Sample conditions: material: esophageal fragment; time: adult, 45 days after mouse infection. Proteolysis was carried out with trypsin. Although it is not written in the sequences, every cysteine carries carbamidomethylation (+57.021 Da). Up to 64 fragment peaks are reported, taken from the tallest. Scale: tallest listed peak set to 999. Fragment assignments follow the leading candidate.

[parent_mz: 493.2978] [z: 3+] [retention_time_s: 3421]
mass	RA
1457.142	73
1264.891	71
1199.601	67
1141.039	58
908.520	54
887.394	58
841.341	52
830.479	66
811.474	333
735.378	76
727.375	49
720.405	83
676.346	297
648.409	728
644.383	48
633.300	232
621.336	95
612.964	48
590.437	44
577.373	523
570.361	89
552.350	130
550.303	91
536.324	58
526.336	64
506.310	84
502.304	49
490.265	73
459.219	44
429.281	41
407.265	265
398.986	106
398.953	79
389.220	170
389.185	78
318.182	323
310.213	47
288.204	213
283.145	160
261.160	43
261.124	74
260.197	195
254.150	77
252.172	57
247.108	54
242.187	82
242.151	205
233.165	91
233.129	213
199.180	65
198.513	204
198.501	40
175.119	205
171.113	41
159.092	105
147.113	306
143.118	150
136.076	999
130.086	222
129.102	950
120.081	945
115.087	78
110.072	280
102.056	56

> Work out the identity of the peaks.
147.113 → y1
260.197 → y2
407.265 → y3
577.373 → y5
648.409 → y6
811.474 → y7
908.520 → y8
242.187 → b2
570.361 → b5
830.479 → b7
129.102 → y1-H2O
130.086 → y1-NH3
552.350 → b5-H2O
143.118 → internal-GI-CO
171.113 → internal-GI
233.129 → internal-PY-CO
233.165 → internal-IF-CO
242.151 → internal-AGI
261.124 → internal-PY
261.160 → internal-IF
318.182 → internal-GIF
389.185 → internal-PYAG
389.220 → internal-AGIF
120.081 → imm F
136.076 → imm Y

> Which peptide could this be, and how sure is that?
IKLNTPYAGIFLK
Chance of being right: 99%

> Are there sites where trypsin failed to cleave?
1, after K2.

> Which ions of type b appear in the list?
b2, b5 and b7.

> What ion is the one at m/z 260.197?
At m/z 260.197 the ion is y2, which denotes the last 2 residues (LK), charge 1+.

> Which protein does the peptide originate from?
Lon protease homolog, mitochondrial (A0A5K4ELM8), residues 177 to 189; the same sequence is also encoded elsewhere (other genes: 1).